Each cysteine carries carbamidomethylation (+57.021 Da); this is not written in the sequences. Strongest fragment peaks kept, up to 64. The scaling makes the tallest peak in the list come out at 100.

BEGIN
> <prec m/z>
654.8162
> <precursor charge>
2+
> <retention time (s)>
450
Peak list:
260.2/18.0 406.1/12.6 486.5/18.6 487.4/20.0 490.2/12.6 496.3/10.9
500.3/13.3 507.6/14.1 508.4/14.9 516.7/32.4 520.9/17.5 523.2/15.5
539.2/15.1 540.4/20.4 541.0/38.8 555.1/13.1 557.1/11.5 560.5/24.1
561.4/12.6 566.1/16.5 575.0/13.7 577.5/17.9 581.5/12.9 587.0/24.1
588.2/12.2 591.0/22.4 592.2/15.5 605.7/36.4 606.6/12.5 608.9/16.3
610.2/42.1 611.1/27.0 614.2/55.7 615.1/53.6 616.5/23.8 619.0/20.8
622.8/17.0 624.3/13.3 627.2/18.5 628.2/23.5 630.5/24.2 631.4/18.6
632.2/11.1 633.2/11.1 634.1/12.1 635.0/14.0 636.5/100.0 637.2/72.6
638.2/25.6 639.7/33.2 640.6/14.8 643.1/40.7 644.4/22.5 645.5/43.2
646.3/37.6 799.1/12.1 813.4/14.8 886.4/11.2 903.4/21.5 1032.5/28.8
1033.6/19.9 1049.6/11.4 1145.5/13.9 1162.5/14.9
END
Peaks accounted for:
- y2 +IK, 260.2
- y4 +NI, 487.4
- y7 +CQQ, 903.4
- y8 +E, 1032.5
- y8^2, 516.7
- y9^2 +E, 581.5
- b3 +FEE, 406.1
- b4 +C, 566.1
- b8, 1049.6
- b9 +I, 1162.5
- y7-NH3, 886.4
- b9-NH3, 1145.5
- precursor-H2O^2, 645.5
- y8 M+1, 1033.6
Sequences that fit:
#1 FEECQQNIIK | confident, 99%
Mods: only the fixed ones
Elemental formula: C56H89N15O19S
Error: -0.1 ppm
Intensity explained: 19%
Bond coverage: 7 of 9
Protein: E3 SUMO-protein ligase RanBP2 (Ranbp2, Q9ERU9)
Protein's organism: Mus musculus
Order taken from the database: N7-I8

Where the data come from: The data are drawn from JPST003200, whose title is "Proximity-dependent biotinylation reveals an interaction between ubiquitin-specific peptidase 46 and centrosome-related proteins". Taxon: Mus musculus. Sample conditions: strain: Neuro2a; material: cells; treatment: biotin; extract: streptavidin pull-down, SDS-PAGE gel slice, in-gel trypsin digest; method: nanoLC C18, LTQ-Orbitrap Velos Pro, data-dependent CID. For digestion, trypsin was used. Fragment tolerance: 0.5 m/z.